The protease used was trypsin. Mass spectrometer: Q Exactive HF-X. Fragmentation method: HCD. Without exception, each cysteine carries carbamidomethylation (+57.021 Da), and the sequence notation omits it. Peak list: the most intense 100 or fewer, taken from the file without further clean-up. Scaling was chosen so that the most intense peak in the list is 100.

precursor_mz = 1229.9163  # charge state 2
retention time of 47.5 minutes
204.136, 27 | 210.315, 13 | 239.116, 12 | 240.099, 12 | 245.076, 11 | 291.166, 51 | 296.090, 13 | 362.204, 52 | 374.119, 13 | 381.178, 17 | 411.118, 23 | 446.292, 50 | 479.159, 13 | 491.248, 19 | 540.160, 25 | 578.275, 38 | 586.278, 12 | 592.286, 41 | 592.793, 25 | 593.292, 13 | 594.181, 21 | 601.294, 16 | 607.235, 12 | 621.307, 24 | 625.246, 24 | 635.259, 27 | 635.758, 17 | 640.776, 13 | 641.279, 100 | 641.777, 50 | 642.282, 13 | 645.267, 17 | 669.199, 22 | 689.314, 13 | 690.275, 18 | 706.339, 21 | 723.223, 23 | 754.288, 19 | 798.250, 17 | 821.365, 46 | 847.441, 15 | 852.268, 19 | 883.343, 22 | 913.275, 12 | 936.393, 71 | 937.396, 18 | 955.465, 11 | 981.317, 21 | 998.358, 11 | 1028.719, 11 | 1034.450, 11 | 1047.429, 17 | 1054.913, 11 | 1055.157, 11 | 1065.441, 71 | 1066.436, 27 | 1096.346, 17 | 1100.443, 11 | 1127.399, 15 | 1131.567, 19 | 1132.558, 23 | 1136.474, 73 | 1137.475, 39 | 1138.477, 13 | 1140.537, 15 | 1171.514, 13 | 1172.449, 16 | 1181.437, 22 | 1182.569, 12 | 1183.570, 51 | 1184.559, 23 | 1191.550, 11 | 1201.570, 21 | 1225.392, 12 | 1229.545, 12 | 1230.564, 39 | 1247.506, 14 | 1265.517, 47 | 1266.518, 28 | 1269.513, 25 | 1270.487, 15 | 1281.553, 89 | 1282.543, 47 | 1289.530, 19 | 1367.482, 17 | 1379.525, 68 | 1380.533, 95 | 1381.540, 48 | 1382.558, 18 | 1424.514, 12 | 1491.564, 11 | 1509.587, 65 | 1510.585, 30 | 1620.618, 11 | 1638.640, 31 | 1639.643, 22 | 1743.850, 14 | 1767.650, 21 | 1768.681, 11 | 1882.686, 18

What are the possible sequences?
LS(ph)S(ph)EDEEEDEAEDDQSEASGK
Match probability: 0.99
Other possibilities: none found

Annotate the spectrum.
ion	m/z
y2	204.136
y3	291.166
y4	362.204
y5	491.248
y6	578.275
y7	706.339
y8	821.365
y9	936.393
y10	1065.441
y11	1136.474
y12	1265.517
y13	1380.533
y14	1509.587
y15	1638.640
y16	1767.650
y17	1882.686
y7-NH3	689.314
y10-H2O	1047.429
y12-H2O	1247.506
y14-H2O	1491.564
y15-H2O	1620.618
b4-H3PO4	479.159
b5-H3PO4	594.181
b6-H3PO4	723.223
b7-H3PO4	852.268
b8-H3PO4	981.317
b9-H3PO4	1096.346
b10-H3PO4	1225.392
internal ED	245.076
internal EDE	374.119
y9 13C	937.396
y10 13C	1066.436
y11 13C	1137.475
y11 13C2	1138.477
y12 13C	1266.518
y13 13C	1381.540
y14 13C	1510.585
y15 13C	1639.643

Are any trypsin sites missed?
Count: 0.

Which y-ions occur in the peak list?
y2, y3, y4, y5, y6, y7, y8, y9, y10, y11, y12, y13, y14, y15, y16 and y17.